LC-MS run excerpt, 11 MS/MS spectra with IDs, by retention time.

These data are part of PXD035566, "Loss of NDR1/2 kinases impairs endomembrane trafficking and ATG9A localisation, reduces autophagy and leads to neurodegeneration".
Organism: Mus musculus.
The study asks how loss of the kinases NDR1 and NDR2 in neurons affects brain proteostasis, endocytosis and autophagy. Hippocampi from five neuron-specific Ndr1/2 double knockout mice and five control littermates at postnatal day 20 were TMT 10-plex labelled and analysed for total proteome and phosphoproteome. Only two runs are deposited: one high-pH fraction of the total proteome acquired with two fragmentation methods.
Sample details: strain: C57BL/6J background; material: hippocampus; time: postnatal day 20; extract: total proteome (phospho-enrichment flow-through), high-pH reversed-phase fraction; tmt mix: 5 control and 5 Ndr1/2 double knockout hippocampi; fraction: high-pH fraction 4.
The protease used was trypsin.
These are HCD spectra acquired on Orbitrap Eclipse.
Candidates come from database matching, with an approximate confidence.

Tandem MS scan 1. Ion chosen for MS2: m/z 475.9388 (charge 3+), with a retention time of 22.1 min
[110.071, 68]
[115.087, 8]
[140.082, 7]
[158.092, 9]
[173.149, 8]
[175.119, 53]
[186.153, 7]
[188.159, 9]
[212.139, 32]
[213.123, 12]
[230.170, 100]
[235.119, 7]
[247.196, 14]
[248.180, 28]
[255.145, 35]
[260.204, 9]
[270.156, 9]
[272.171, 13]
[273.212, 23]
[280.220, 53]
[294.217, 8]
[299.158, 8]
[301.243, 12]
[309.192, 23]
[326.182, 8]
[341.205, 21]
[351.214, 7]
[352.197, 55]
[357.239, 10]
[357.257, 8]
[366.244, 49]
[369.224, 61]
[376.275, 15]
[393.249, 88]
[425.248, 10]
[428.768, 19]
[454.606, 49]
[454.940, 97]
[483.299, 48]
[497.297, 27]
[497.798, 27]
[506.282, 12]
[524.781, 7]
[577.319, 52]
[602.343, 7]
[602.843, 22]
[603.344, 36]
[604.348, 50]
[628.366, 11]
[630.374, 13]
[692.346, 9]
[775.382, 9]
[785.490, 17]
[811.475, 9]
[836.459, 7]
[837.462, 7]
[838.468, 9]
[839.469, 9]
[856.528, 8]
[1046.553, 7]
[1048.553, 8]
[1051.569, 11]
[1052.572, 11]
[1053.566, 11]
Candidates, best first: {"[+229.1629]-K[+229.1629]M[+15.9949]DAHPPR": "secure, 99%"}
Mods: a TMT 6/10/11-plex tag on the N-terminus, a TMT 6/10/11-plex tag on K1 and oxidation on M2; Theoretical neutral mass: 1424.7964 Da; Precursor mass error: -1.3 ppm
What each peak is: 110.071 H immonium, 158.092 y1-NH3, 175.119 y1, 230.170 intact tag, 255.145 y2-NH3, 272.171 y2, 294.217 b1^2+, 351.214 y3-H2O, 352.197 y3-NH3, 369.224 y3, 425.248 b3^2+, 454.606 precursor-CH4SO^3+, 506.282 y4, 577.319 y5, 692.346 y6, 775.382 y7-CH4SO, 785.490 b3-CH4SO, 856.528 b4-CH4SO

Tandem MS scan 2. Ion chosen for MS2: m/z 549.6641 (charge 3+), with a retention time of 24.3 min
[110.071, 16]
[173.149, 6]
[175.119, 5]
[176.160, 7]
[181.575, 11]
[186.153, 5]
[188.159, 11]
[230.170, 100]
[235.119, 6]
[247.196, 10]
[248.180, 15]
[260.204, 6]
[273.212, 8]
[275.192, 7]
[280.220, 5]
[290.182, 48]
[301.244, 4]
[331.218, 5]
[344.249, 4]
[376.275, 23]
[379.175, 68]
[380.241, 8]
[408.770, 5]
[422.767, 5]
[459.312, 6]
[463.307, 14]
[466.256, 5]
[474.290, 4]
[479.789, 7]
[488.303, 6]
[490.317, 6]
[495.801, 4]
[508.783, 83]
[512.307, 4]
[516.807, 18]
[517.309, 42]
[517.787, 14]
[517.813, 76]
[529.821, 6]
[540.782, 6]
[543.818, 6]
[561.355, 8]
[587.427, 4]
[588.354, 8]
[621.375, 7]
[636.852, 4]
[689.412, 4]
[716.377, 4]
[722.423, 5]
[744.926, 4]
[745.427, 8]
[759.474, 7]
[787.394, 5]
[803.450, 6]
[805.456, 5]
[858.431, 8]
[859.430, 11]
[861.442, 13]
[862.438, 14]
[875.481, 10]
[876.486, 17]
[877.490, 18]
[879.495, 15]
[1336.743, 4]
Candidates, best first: {"[+229.1629]-K[+229.1629]QENQANK[+229.1629]": "probable, 90%"}
Mods: a TMT 6/10/11-plex tag on the N-terminus, a TMT 6/10/11-plex tag on K1 and a TMT 6/10/11-plex tag on K8; Theoretical neutral mass: 1645.9720 Da; Precursor mass error: -0.9 ppm
What each peak is: 230.170 intact tag, 376.275 y1, 422.767 b3^2+, 479.789 b4^2+, 490.317 y2, 543.818 b5^2+, 561.355 y3, 587.427 b1, 689.412 y4, 803.450 y5

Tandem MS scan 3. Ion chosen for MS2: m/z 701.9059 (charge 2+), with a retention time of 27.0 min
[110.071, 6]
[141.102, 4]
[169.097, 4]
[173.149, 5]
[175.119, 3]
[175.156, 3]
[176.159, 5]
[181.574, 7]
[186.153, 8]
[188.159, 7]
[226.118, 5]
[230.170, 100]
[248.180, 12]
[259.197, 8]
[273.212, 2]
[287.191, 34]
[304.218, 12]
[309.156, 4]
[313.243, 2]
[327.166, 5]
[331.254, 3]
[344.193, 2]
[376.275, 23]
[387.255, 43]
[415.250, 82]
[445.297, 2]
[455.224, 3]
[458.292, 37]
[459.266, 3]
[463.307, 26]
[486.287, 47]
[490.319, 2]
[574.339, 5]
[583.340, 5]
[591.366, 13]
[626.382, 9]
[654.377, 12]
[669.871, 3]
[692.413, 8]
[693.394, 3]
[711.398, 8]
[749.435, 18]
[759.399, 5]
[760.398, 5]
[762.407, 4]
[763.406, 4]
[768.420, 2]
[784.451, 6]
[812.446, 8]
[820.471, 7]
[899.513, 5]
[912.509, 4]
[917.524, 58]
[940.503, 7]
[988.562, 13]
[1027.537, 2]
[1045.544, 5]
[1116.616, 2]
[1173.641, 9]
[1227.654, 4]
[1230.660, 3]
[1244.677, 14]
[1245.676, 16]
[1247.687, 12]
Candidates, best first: {"[+229.1629]-GQAPAGTQSK[+229.1629]": "secure, 99%"}
Mods: a TMT 6/10/11-plex tag on the N-terminus and a TMT 6/10/11-plex tag on K10; Theoretical neutral mass: 1401.7982 Da; Precursor mass error: -0.7 ppm
What each peak is: 141.102 int. AP-CO, 169.097 int. AP, 226.118 int. PAG, 230.170 intact tag, 259.197 a1, 287.191 b1, 327.166 int. PAGT, 376.275 y1, 387.255 a2, 415.250 b2, 445.297 y2-H2O, 455.224 int. PAGTQ, 458.292 a3, 459.266 y7^2+, 463.307 y2, 486.287 b3, 574.339 y3-NH3, 583.340 b4, 591.366 y3, 626.382 a5, 654.377 b5, 692.413 y4, 693.394 precursor-NH3^2+, 711.398 b6, 749.435 y5, 784.451 a7, 812.446 b7, 820.471 y6, 899.513 y7-H2O, 912.509 a8, 917.524 y7, 940.503 b8, 988.562 y8, 1027.537 b9, 1116.616 y9

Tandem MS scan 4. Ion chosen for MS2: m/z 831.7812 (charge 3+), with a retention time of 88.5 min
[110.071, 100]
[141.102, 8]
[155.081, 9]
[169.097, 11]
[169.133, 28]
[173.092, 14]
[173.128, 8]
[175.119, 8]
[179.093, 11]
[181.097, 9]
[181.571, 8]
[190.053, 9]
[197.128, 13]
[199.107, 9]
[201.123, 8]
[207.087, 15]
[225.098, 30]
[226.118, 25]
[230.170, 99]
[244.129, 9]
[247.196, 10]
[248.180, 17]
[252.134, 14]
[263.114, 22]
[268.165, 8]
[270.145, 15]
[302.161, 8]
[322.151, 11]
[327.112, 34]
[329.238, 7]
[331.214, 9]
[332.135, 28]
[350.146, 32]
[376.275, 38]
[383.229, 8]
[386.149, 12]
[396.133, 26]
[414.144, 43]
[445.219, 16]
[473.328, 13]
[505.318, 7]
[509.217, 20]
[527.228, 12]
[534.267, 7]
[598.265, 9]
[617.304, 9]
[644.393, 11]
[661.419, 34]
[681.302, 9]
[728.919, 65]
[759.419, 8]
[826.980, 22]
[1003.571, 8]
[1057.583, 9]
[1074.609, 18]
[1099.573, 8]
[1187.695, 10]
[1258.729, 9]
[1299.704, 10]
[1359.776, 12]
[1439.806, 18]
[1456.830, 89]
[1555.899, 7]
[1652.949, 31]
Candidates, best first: {"[+42.0106]-M[+15.9949]HSLATAAPVPTALAQVDREK[+229.1629]": "secure, 99%"}
Mods: acetylation on the N-terminus, oxidation on M1 and a TMT 6/10/11-plex tag on K21; Theoretical neutral mass: 2492.3260 Da; Precursor mass error: -1.7 ppm
What each peak is: 110.071 H immonium, 141.102 int. AP-CO, 155.081 int. AT-H2O, 169.097 int. AP, 169.133 int. PV-CO, 173.092 int. AT, 173.128 int. SL-CO, 181.097 int. PT-H2O, 190.053 b1, 197.128 int. PV, 199.107 int. PT, 201.123 int. SL, 207.087 int. HS-H2O, 225.098 int. HS, 226.118 int. ATA-H2O, 230.170 intact tag, 244.129 int. ATA, 252.134 int. PTA-H2O, 263.114 b2-CH4SO, 268.165 int. APV, 270.145 int. PTA, 327.112 b2, 331.214 y3^2+, 350.146 b3-CH4SO, 376.275 y1, 383.229 int. PTAL, 386.149 a3, 396.133 b3-H2O, 414.144 b3, 505.318 y2, 509.217 b4-H2O, 527.228 b4, 534.267 b5-CH4SO, 598.265 b5, 644.393 y3-NH3, 661.419 y3, 681.302 b6-H2O, 728.919 y11^2+, 759.419 y4-NH3, 826.980 y13^2+, 1003.571 y6, 1057.583 y7-NH3, 1074.609 y7, 1187.695 y8, 1258.729 y9, 1359.776 y10, 1439.806 y11-NH3, 1456.830 y11, 1555.899 y12, 1652.949 y13

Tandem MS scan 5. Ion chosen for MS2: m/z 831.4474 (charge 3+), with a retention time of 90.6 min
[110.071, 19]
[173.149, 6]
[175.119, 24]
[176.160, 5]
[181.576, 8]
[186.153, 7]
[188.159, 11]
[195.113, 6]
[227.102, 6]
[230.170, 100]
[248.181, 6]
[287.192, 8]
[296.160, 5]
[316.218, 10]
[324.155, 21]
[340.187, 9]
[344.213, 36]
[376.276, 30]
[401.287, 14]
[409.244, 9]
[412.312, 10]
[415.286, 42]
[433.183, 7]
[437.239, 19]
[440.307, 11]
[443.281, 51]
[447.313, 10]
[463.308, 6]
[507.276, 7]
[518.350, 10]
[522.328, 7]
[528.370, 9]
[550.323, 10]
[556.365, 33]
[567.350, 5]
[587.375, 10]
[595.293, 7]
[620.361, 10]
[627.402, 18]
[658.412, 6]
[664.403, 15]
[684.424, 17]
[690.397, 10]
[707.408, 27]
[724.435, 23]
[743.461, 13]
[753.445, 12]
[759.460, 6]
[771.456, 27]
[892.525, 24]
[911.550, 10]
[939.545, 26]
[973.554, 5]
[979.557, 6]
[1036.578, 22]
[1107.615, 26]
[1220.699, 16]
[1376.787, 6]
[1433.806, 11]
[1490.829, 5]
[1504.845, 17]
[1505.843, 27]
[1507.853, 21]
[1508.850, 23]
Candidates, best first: {"[+229.1629]-NYLWREENAEQQALAAK[+229.1629]": "probable, 90%"}
Mods: a TMT 6/10/11-plex tag on the N-terminus and a TMT 6/10/11-plex tag on K17; Theoretical neutral mass: 2491.3225 Da; Precursor mass error: -0.9 ppm
What each peak is: 230.170 intact tag, 316.218 y4^2+, 344.213 b1, 376.276 y1, 447.313 y2, 507.276 b2, 518.350 y3, 620.361 b3
Probable co-eluting peptide: [+229.1629]-GGVIAGSPAPPELIR, 2+, precursor 831.99. Ions: 175.119 y1, 401.287 y3, 443.281 b3, 556.365 b4, 627.402 b5, 684.424 b6, 724.435 y6, 771.456 b7, 892.525 y8, 939.545 b9, 979.557 y9, 1036.578 y10, 1107.615 y11, 1220.699 y12, 1376.787 y14

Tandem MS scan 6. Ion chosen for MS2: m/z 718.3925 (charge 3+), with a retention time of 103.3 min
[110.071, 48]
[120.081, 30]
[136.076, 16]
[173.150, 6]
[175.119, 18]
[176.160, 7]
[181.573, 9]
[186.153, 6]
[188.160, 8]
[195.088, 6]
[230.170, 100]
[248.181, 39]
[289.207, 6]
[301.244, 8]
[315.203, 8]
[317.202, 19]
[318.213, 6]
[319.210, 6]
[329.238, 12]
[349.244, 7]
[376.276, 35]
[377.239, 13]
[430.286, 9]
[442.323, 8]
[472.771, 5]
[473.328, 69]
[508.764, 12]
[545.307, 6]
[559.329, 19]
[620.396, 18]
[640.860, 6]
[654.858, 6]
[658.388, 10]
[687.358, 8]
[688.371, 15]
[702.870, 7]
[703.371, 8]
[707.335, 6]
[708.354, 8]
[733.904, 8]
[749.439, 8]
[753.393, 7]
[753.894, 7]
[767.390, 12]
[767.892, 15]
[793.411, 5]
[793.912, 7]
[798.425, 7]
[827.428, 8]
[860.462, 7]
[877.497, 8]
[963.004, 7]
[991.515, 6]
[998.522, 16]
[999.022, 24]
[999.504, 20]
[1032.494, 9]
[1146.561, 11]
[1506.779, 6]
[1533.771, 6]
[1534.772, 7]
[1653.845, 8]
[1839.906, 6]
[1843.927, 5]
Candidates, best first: {"[+229.1629]-SLEEGRDFIQEFPK[+229.1629]": "secure, 99%"}
Mods: a TMT 6/10/11-plex tag on the N-terminus and a TMT 6/10/11-plex tag on K14; Theoretical neutral mass: 2152.1570 Da; Precursor mass error: -0.6 ppm
What each peak is: 120.081 F immonium, 230.170 intact tag, 289.207 a1, 317.202 b1, 376.276 y1, 430.286 b2, 473.328 y2, 508.764 b7^2+, 559.329 b3, 620.396 y3, 688.371 b4, 702.870 b10^2+, 703.371 b10^2+ iso1, 749.439 y4, 767.390 b11^2+, 767.892 b11^2+ iso1, 877.497 y5, 1146.561 b8-NH3, 1533.771 b11, 1534.772 b11 iso1

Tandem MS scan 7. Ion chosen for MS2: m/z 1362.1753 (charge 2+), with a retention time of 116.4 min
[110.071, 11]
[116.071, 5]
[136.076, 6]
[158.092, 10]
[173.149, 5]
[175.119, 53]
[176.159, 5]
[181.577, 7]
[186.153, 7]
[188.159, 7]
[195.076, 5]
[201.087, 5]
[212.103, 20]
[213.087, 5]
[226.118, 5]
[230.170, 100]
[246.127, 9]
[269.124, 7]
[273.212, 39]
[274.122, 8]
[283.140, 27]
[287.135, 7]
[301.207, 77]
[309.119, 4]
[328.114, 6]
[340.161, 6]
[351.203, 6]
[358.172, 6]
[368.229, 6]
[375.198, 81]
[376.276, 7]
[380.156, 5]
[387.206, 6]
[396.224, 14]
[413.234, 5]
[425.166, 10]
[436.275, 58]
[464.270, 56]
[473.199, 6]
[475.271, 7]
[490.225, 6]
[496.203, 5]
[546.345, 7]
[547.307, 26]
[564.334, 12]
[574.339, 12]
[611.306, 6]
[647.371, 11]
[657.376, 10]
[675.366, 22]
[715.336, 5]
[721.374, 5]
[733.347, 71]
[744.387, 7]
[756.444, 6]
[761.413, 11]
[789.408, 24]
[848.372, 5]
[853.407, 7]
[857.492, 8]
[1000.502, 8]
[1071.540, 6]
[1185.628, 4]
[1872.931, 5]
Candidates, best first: {"[+229.1629]-AYM[+15.9949]QNPNAIILC[+57.0215]IQDGSVDAER": "probable, 90%"}
Mods: a TMT 6/10/11-plex tag on the N-terminus, oxidation on M3 and carbamidomethylation on C12; Theoretical neutral mass: 2722.3257 Da; Precursor mass error: +3.8 ppm
What each peak is: 136.076 Y immonium, 158.092 y1-NH3, 175.119 y1, 201.087 int. AE, 212.103 int. NP, 230.170 intact tag, 246.127 int. LC[+57.0215]-CO, 273.212 a1, 274.122 int. LC[+57.0215], 283.140 int. PNA, 287.135 y2-NH3, 301.207 b1, 340.161 int. QNP, 358.172 y3-NH3, 375.198 y3, 387.206 int. ILC[+57.0215], 396.224 int. PNAI, 436.275 a2, 464.270 b2, 473.199 y4-NH3, 490.225 y4, 547.307 b3-CH4SO, 611.306 b3, 675.366 b4-CH4SO, 715.336 y7-H2O, 733.347 y7, 789.408 b5-CH4SO, 848.372 y8, 853.407 b5, 1000.502 b7-CH4SO, 1071.540 b8-CH4SO

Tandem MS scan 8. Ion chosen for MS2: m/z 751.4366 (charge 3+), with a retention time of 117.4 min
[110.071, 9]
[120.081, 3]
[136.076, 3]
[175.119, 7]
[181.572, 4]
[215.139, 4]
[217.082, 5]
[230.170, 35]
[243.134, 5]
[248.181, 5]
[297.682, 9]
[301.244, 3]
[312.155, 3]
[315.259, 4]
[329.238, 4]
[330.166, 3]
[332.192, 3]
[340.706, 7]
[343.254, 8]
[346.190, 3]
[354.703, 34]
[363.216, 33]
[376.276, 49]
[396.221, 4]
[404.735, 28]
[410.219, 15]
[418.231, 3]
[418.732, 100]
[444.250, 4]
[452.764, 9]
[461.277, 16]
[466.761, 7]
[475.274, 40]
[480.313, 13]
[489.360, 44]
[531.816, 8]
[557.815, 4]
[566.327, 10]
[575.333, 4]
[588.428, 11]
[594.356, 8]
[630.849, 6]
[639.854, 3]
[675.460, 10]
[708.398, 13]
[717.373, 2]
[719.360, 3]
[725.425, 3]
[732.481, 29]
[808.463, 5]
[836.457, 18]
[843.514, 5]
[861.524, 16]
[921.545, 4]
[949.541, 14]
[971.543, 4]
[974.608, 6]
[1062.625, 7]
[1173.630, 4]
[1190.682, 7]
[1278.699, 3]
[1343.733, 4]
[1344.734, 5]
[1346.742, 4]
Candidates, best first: {"[+229.1629]-LHNNQLISELEGSVIK[+229.1629]": "secure, 99%"}
Mods: a TMT 6/10/11-plex tag on the N-terminus and a TMT 6/10/11-plex tag on K16; Theoretical neutral mass: 2251.2942 Da; Precursor mass error: -2.8 ppm
What each peak is: 110.071 H immonium, 215.139 int. EL-CO, 217.082 int. SE, 230.170 intact tag, 243.134 int. EL, 297.682 b3^2+, 312.155 int. ISE-H2O, 315.259 a1, 330.166 int. ISE, 343.254 b1, 346.190 b4-NH3^2+, 354.703 b4^2+, 376.276 y1, 410.219 b5-NH3^2+, 418.732 b5^2+, 466.761 b6-NH3^2+, 475.274 b6^2+, 480.313 b2, 489.360 y2, 531.816 b7^2+, 566.327 b8-H2O^2+, 575.333 b8^2+, 588.428 y3, 594.356 b3, 630.849 b9-H2O^2+, 639.854 b9^2+, 675.460 y4, 708.398 b4, 732.481 y5, 808.463 a5, 836.457 b5, 843.514 y6-H2O, 861.524 y6, 921.545 a6, 949.541 b6, 974.608 y7, 1062.625 b7, 1190.682 y9, 1278.699 b9

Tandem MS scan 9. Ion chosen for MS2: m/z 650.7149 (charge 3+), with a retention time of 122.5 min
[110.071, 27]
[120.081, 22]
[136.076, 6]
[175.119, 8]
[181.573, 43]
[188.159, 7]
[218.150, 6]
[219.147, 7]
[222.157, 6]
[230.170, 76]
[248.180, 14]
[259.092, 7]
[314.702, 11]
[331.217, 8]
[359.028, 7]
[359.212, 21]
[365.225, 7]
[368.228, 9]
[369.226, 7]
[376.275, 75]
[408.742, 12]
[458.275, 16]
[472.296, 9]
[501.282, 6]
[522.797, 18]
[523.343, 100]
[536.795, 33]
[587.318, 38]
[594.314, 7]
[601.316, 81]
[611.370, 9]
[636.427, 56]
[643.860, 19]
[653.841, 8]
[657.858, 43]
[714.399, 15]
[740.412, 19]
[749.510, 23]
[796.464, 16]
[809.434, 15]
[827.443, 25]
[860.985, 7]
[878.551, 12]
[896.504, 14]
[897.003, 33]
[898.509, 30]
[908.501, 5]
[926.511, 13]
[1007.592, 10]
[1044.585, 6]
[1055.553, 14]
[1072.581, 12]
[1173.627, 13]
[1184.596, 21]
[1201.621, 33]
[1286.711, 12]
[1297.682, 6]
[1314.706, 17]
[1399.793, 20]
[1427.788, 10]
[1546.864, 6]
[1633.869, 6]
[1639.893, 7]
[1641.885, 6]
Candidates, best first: {"[+229.1629]-EIRESVEELLFK[+229.1629]": "secure, 99%"}
Mods: a TMT 6/10/11-plex tag on the N-terminus and a TMT 6/10/11-plex tag on K12; Theoretical neutral mass: 1949.1239 Da; Precursor mass error: -0.5 ppm
What each peak is: 120.081 F immonium, 230.170 intact tag, 259.092 int. EE, 314.702 b3^2+, 331.217 a1, 359.212 b1, 376.275 y1, 472.296 b2, 523.343 y2, 536.795 b7^2+, 601.316 b8^2+, 611.370 b3-NH3, 636.427 y3, 657.858 b9^2+, 714.399 b10^2+, 740.412 b4-NH3, 749.510 y4, 796.464 y11^2+, 827.443 b5-NH3, 878.551 y5, 926.511 b6-NH3, 1007.592 y6, 1044.585 a7, 1055.553 b7-NH3, 1072.581 b7, 1173.627 a8, 1184.596 b8-NH3, 1201.621 b8, 1286.711 a9, 1297.682 b9-NH3, 1314.706 b9, 1399.793 a10, 1427.788 b10

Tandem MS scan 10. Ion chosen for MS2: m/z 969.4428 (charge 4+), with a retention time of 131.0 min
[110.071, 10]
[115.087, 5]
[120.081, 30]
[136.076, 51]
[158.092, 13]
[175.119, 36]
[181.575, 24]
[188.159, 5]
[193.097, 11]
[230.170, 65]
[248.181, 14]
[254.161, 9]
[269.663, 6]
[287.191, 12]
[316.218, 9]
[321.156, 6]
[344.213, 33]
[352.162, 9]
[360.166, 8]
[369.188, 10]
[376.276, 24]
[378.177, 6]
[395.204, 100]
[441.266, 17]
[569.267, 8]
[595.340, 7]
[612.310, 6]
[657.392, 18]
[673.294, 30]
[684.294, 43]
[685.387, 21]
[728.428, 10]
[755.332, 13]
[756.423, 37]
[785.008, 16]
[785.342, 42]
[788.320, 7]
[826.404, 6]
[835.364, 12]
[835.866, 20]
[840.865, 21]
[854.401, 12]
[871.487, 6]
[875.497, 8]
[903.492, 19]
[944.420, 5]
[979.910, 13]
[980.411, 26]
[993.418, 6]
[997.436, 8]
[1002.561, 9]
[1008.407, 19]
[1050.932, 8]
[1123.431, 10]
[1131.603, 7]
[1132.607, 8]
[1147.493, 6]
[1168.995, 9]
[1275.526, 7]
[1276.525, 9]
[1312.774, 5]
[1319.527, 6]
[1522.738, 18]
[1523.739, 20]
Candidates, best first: {"[+229.1629]-GGPPFAFVEFEDPRDAEDAVYGRDGYDYDGYR": "secure, 99%"}
Mods: a TMT 6/10/11-plex tag on the N-terminus; Theoretical neutral mass: 3873.7386 Da; Precursor mass error: +0.9 ppm
What each peak is: 120.081 F immonium, 136.076 Y immonium, 158.092 y1-NH3, 175.119 y1, 230.170 intact tag, 254.161 int. PR, 287.191 b1, 316.218 a2, 321.156 y2-NH3, 344.213 b2, 369.188 int. DPR, 378.177 y3-NH3, 395.204 y3, 441.266 b3, 569.267 int. PRDAE, 657.392 a5, 673.294 y5, 684.294 int. PRDAED, 685.387 b5, 728.428 a6, 756.423 b6, 785.008 y20^3+, 785.342 y20^3+ iso1, 788.320 y6, 835.364 y14^2+, 835.866 y14^2+ iso1, 875.497 a7, 903.492 b7, 1002.561 b8, 1008.407 y8, 1123.431 y9, 1131.603 b9, 1132.607 b9 iso1, 1319.527 y11-NH3, 1522.738 b12, 1523.739 b12 iso1

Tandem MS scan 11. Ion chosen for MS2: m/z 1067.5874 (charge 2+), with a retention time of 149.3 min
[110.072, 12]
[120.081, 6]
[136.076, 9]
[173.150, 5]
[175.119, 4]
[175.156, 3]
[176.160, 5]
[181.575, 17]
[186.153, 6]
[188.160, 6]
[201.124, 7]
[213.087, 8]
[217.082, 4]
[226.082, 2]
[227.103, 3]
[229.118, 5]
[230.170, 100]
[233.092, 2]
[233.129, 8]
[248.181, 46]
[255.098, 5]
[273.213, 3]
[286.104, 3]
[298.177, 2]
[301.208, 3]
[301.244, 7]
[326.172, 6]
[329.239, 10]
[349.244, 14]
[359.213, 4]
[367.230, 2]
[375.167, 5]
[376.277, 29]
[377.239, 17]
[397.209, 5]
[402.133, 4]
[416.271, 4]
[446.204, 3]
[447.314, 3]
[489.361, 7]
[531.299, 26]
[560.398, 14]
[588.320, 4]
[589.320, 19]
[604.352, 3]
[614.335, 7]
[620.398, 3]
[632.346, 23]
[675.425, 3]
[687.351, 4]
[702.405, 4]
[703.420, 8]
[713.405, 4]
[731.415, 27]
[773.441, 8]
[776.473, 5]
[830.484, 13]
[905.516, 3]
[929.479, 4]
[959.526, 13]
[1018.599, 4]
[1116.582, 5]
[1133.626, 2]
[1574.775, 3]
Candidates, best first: {"[+229.1629]-FPDLAVEDLETDALK[+229.1629]": "secure, 99%"}
Mods: a TMT 6/10/11-plex tag on the N-terminus and a TMT 6/10/11-plex tag on K15; Theoretical neutral mass: 2133.1611 Da; Precursor mass error: -0.4 ppm
What each peak is: 120.081 F immonium, 230.170 intact tag, 326.172 int. PDL, 349.244 a1, 376.277 y1, 377.239 b1, 397.209 int. PDLA, 489.361 y2, 560.398 y3, 589.320 b3, 675.425 y4, 702.405 b4, 773.441 b5, 776.473 y5, 905.516 y6, 1018.599 y7, 1116.582 b8, 1133.626 y8, 1574.775 b12